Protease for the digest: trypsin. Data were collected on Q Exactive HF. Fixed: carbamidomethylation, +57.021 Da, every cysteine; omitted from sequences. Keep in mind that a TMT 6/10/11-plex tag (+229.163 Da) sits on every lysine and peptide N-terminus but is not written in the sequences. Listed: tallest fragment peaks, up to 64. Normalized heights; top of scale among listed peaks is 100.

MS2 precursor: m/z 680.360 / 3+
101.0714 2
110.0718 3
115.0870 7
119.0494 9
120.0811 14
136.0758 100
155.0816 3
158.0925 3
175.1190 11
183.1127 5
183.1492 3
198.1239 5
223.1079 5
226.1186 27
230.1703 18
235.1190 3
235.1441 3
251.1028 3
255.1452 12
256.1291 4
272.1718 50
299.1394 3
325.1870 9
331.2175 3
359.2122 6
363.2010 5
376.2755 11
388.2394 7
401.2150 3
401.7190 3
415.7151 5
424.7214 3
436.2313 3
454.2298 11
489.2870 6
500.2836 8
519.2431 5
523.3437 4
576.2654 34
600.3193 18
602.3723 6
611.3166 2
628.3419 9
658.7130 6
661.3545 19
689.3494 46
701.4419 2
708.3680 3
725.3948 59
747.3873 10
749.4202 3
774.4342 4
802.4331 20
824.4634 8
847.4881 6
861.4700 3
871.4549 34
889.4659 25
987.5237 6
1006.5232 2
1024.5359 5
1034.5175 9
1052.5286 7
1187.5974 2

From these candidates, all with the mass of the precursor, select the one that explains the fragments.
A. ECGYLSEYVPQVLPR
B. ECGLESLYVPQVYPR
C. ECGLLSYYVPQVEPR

C, i.e. ECGLLSYYVPQVEPR.

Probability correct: 0.90
Marked peaks:
y1: 175.1190
y2: 272.1718
y3: 401.2150
y4: 500.2836
y5: 628.3419
y6: 725.3948
y6++: 363.2010
y7: 824.4634
y8: 987.5237
b1: 359.2122
b2: 519.2431
b3: 576.2654
b4: 689.3494
b5: 802.4331
b6: 889.4659
b7: 1052.5286
y1-NH3: 158.0925
y2-NH3: 255.1452
y5-NH3: 611.3166
y6-NH3: 708.3680
b6-H2O: 871.4549
b7-H2O: 1034.5175
a1: 331.2175
a4: 661.3545
a5: 774.4342
a6: 861.4700
a7: 1024.5359
internal-PQ-CO: 198.1239
internal-SY-CO: 223.1079
internal-PQ: 226.1186
internal-SY: 251.1028
internal-VPQ: 325.1870
internal-PQVE: 454.2298
Imm-Q: 101.0714
Imm-Y: 136.0758
tag ion: 230.1703